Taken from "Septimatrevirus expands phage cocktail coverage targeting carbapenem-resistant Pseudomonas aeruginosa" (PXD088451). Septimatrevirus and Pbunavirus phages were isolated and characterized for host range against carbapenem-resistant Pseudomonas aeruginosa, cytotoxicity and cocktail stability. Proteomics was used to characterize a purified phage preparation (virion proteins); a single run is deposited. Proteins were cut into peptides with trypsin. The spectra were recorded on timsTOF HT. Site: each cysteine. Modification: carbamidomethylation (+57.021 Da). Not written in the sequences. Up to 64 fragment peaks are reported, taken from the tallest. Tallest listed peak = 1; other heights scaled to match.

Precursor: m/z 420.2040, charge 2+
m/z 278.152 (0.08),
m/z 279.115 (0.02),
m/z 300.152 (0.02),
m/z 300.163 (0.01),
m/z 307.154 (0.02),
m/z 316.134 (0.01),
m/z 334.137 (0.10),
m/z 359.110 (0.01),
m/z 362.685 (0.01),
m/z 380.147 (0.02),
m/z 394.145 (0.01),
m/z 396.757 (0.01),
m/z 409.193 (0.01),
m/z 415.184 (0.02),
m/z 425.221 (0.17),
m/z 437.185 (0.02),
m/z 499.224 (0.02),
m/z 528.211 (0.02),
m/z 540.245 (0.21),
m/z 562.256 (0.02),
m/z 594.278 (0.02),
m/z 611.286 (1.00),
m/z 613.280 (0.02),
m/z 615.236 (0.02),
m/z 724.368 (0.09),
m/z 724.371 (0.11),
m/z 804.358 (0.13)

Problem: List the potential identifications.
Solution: N[+0.9840]LADFMK
Estimated confidence: 99%
Next best: none close

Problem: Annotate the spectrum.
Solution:
278.152 → y2
425.221 → y3
540.245 → y4
611.286 → y5
724.371 → y6
362.685 → y6(2+)
300.152 → b3
415.184 → b4
562.256 → b5
279.115 → int FM
334.137 → int ADF
394.145 → int DFM

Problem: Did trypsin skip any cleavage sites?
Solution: Missed cleavages: none.

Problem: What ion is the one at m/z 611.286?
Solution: m/z 611.286 is identified as y5, representing the last 5 residues (ADFMK), charge 1+.

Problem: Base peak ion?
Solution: The signal at m/z 611.286 corresponds to y5, namely the last 5 residues (ADFMK), charge 1+.

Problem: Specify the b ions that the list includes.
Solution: b3, b4 and b5.